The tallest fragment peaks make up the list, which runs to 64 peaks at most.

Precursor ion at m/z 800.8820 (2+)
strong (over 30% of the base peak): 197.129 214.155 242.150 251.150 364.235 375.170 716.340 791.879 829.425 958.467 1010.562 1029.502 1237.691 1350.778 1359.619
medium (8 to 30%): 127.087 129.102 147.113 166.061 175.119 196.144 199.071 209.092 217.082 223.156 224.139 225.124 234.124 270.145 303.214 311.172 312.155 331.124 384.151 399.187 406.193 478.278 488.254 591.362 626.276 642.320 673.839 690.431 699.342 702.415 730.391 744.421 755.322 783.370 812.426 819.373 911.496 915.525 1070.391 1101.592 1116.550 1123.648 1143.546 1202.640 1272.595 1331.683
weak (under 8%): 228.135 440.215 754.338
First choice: QLSENAEINNLC[Nethylmaleimide]K, 99%
Mods: N-ethylmaleimide on C12
Chemical formula: C66H109N19O25S
Calculated mass: 1599.7563 Da
Explained intensity: 49%
Bonds covered: 10 of 12
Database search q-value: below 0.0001
Protein match: DNA topoisomerase 2 (Top2, P15348)
Residues: 480-492
Precursor neutral mass: 1599.749 Da
Order not shown by the fragments: Q1-L2
Peaks accounted for: 129.10 y(1)-H2O; 147.11 y(1); 199.07 int. SE-H2O; 214.16 a(2); 217.08 int. SE; 224.14 b(2)-H2O; 225.12 b(2)-NH3; 228.14 int. IN; 242.15 b(2); 311.17 b(3)-H2O; 312.16 b(3)-NH3; 331.12 int. SEN; 375.17 y(2); 440.22 b(4)-H2O; 488.25 y(3); 626.28 b(6)-NH3; 716.34 y(5); 754.34 b(7)-H2O; 755.32 b(7)-NH3; 791.88 p-H2O²⁺; 829.43 y(6); 958.47 y(7); 1029.50 y(8); 1143.55 y(9); 1272.60 y(10); 1359.62 y(11)

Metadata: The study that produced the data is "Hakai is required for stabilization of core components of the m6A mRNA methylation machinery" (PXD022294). Origin (species): Drosophila melanogaster. The sample: strain: S2R+; material: cells; genotype: control knockdown (lacZ dsRNA). Proteins were digested with trypsin. These are HCD spectra acquired on Q Exactive Plus.